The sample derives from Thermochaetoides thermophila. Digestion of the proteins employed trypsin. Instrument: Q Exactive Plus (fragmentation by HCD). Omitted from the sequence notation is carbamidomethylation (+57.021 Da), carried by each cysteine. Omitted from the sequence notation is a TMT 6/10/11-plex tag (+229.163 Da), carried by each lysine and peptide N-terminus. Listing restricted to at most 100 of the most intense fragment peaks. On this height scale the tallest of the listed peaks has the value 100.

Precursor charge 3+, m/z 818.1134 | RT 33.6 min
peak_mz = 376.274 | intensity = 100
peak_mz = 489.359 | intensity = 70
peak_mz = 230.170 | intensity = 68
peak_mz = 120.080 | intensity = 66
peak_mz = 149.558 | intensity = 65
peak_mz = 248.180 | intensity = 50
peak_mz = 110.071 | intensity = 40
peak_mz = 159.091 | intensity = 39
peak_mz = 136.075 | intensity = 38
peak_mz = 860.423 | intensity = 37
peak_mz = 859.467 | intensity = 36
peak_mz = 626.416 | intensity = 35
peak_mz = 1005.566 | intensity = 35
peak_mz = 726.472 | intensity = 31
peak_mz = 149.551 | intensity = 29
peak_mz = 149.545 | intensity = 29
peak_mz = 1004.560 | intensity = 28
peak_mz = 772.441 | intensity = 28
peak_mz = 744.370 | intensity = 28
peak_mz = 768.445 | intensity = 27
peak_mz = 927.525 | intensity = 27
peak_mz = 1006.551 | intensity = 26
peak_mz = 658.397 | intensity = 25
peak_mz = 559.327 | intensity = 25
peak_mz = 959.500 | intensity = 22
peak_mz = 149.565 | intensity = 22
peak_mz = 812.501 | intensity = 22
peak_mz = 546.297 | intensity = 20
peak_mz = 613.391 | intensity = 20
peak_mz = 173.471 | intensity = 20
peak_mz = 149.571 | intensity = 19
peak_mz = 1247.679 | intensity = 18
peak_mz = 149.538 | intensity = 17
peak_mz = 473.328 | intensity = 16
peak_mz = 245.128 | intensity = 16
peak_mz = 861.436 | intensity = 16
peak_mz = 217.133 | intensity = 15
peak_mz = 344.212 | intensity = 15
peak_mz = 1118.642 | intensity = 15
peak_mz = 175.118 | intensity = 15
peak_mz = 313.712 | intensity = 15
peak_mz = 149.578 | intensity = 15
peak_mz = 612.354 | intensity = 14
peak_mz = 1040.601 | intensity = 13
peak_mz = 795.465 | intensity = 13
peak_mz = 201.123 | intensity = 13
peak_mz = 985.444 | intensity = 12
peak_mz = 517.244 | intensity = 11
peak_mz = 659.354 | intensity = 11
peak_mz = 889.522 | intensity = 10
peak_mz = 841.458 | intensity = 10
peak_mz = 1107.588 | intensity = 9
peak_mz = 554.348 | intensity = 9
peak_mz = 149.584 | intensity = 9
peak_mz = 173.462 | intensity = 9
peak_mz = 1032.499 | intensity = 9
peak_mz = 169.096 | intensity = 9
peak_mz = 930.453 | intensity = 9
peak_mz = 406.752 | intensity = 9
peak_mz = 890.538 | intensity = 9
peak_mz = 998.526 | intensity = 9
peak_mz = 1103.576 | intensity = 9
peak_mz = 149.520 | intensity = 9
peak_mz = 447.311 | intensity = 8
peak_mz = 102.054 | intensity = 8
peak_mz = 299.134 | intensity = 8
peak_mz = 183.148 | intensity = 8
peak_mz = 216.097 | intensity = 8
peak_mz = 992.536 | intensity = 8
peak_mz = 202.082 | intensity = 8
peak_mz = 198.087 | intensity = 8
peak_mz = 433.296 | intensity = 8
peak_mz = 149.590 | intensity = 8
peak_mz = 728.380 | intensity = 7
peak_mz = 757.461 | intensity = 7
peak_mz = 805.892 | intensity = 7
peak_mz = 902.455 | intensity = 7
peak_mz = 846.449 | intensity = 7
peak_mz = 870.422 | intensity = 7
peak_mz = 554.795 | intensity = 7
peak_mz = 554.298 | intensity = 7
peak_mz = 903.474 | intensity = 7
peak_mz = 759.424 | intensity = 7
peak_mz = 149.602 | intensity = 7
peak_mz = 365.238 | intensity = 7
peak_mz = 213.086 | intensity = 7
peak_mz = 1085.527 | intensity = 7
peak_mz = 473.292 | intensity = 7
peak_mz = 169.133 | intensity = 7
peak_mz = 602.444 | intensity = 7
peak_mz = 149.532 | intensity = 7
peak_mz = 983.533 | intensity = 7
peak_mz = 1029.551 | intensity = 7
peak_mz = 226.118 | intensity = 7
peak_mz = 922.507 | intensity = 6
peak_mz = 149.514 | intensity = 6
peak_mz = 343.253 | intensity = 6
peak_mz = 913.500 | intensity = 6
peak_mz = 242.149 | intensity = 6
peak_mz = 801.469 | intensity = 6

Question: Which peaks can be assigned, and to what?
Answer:
376.274: y1 +K
489.359: y2 +L
626.416: y3 +H
313.712: y3^2+
812.501: y4 +W
406.752: y4^2+
927.525: y5 +D
1040.601: y6 +I
559.327: b3 +DTI
658.397: b4 +V
772.441: b5 +N
859.467: b6 +S
1006.551: b7 +F
1107.588: b8 +T
795.465: y4-NH3
841.458: b6-H2O
110.071: Imm-H
120.080: Imm-F
159.091: Imm-W
230.170: whole tag

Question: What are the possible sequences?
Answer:
#1 DTIVNSFTGTFIDWHLK [99%]

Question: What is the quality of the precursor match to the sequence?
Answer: With a calculated m/z of 818.1141, the error comes to -0.8 ppm.

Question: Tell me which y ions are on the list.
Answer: y1, y2, y3, y4, y5 and y6.

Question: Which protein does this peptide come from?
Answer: P/Homo B domain-containing protein (CTHT_0073410, G0SHU5, Chaetomium thermophilum), residues 587 to 603.

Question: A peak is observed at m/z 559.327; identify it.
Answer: m/z 559.327: b3, the first 3 residues (DTI), charge 1+.